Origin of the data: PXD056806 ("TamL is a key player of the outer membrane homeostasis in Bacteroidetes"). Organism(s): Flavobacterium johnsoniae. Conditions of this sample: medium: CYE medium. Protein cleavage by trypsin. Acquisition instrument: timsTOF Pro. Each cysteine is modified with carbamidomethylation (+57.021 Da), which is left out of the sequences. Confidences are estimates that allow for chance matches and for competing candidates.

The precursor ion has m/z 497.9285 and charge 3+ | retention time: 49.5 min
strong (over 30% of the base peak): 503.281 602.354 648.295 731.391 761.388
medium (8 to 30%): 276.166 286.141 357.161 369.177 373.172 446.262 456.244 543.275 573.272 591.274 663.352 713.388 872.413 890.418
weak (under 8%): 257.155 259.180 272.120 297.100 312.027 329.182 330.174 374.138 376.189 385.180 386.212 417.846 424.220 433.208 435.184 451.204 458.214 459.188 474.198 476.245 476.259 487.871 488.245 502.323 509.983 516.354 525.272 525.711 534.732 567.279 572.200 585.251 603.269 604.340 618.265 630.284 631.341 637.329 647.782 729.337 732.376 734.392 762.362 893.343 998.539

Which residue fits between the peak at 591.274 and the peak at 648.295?
The gap amounts to 57.021; the matching residue is glycine (G) at residue mass 57.021.

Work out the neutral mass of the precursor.
1490.764 Da, which is the difference m/z − 1.00728 multiplied by 3.

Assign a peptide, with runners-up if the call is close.
1. AFKEN[Deamidated]GIEVGDIAK [98%]

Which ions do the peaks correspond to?
| m/z | ion |
|---|---|
| 446.262 | y4 |
| 503.281 | y5 +G |
| 602.354 | y6 +V |
| 731.391 | y7 +E |
| 637.329 | y12++ |
| 476.245 | b4 |
| 591.274 | b5 +N[Deamidated] |
| 648.295 | b6 +G |
| 761.388 | b7 +I |
| 890.418 | b8 +E |
| 713.388 | y7-H2O |
| 573.272 | b5-H2O |
| 630.284 | b6-H2O |
| 872.413 | b8-H2O |
| 286.141 | int. N[Deamidated]GI |
| 373.172 | int. KEN[Deamidated] |

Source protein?
Glycine dehydrogenase (decarboxylating) (gcvP, A5FMT0), residues 812 to 825.